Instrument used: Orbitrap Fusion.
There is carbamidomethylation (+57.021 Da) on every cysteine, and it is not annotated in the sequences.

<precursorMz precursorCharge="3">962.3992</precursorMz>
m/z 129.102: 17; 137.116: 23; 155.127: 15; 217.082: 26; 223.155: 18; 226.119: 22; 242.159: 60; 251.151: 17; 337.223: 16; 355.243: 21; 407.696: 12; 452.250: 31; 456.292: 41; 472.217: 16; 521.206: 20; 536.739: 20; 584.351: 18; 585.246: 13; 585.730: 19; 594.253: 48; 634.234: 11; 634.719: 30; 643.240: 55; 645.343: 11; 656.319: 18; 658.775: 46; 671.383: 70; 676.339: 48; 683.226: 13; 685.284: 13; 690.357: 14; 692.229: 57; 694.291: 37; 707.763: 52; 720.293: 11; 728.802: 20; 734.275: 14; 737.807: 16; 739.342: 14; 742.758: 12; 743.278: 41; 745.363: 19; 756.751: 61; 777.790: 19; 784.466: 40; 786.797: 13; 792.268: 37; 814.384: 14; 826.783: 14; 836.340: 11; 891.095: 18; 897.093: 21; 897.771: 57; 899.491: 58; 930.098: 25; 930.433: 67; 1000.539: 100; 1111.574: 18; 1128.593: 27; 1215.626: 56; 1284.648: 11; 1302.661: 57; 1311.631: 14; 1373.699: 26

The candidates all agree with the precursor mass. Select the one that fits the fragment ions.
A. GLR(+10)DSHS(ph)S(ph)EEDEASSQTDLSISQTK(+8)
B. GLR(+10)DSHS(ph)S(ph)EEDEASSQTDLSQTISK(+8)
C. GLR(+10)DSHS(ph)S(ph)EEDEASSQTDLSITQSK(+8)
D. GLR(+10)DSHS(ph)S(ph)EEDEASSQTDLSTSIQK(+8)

Answer: B
Count of matched b and y ions: 17 for A, 20 for B, 18 for C and 18 for D.

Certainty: 90%
Not ruled out: GLR(+10)DS(ph)HSS(ph)EEDEASSQTDLSQTISK(+8) (10%)
Assigned peaks (first sequence): y1-H2O = 137.116; y1 = 155.127; internal-TD = 217.082; y2 = 242.159; b3 = 337.223; y3 = 355.243; b4 = 452.250; y4 = 456.292; b9-H3PO4²⁺ = 521.206; y5 = 584.351; b10-H3PO4²⁺ = 585.730; b10²⁺ = 634.719; b11-H3PO4²⁺ = 643.240; y6 = 671.383; b6 = 676.339; b11-H2O²⁺ = 683.226; b11²⁺ = 692.229; b12-H3PO4²⁺ = 707.763; b13-H3PO4²⁺ = 743.278; b7-H3PO4 = 745.363; b12²⁺ = 756.751; y7 = 784.466; b14-H3PO4²⁺ = 786.797; b13²⁺ = 792.268; b14-H2O²⁺ = 826.783; y8 = 899.491; y9 = 1000.539; y10-NH3 = 1111.574; y10 = 1128.593; y11 = 1215.626; y12-H2O = 1284.648; y12 = 1302.661; y13 = 1373.699